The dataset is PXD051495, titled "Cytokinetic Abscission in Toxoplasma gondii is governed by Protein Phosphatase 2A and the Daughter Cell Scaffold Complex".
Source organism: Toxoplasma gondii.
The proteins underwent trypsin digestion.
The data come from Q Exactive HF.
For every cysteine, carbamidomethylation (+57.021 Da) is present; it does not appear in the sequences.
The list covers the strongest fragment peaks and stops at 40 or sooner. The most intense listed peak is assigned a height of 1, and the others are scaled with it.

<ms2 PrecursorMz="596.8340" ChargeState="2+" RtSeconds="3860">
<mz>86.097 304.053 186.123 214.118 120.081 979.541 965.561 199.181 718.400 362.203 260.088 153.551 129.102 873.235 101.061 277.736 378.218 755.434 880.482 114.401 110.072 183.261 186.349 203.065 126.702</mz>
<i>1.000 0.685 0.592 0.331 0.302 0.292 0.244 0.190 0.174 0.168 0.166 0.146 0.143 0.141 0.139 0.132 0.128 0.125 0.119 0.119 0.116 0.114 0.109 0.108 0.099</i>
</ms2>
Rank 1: NVVEYLISQK
Estimated probability: 90%
PTMs: none | Formula: C54H89N13O17 | Explained intensity: 45% | Neutral mass: 1191.653 Da
What each peak is: imm L/I (86.10) | y1-H2O (129.10) | a2 (186.12) | b2 (214.12) | y3 (362.20) | y7 (880.48) | y8 (979.54)